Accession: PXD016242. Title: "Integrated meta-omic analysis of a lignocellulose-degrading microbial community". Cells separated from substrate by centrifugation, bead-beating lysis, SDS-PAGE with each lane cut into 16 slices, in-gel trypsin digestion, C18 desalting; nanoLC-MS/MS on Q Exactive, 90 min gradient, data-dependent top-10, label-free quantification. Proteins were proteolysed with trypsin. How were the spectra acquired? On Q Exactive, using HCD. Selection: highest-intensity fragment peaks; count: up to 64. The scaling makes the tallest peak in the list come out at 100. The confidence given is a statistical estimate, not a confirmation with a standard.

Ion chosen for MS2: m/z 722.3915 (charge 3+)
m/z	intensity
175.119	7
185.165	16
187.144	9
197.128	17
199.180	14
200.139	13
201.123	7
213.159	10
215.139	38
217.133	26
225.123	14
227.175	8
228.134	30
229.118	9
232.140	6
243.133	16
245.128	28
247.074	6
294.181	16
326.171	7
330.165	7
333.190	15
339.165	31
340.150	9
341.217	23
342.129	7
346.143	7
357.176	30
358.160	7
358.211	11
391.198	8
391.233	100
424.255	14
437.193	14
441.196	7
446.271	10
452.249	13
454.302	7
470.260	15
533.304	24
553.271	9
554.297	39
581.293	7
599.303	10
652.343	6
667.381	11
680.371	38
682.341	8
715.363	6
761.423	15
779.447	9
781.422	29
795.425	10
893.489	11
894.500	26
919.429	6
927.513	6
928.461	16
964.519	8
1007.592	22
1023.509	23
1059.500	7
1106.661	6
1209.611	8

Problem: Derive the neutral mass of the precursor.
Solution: With 1.00728 as the proton mass, (m/z − 1.00728) × 3 = 2164.153 Da.

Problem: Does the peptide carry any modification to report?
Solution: Nope.

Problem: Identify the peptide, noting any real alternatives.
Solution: {"ELNIETIDMVIINLYPFK": 0.99}

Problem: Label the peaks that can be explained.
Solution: 185.165 [internal VI-CO], 199.180 [internal II-CO], 200.139 [internal LN-CO], 201.123 [internal ID-CO], 213.159 [internal VI], 215.139 [a2], 217.133 [internal PF-CO], 225.123 [b2-H2O], 227.175 [internal II], 228.134 [internal LN], 229.118 [internal ID], 243.133 [b2], 245.128 [internal PF], 247.074 [internal DM], 294.181 [y2], 330.165 [internal TID], 339.165 [b3-H2O], 340.150 [b3-NH3], 341.217 [internal LNI], 346.143 [internal DMV], 357.176 [b3], 391.198 [internal NLY], 391.233 [y3], 452.249 [b4-H2O], 454.302 [internal IINL], 470.260 [b4], 554.297 [y4], 581.293 [b5-H2O], 599.303 [b5], 667.381 [y5], 682.341 [b6-H2O], 781.422 [y6], 795.425 [b7-H2O], 894.500 [y7], 928.461 [b8], 1007.592 [y8], 1059.500 [b9], 1106.661 [y9]

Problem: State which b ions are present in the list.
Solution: b2, b3, b4, b5, b8 and b9.

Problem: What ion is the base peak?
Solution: That peak, m/z 391.233, is y3: the last 3 residues (PFK), charge 1+.

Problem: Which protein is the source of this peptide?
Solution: Bifunctional purine biosynthesis protein PurH (purH, A3DEU9, Acetivibrio thermocellus), residues 89 to 106.

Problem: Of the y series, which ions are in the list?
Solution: y2, y3, y4, y5, y6, y7, y8 and y9.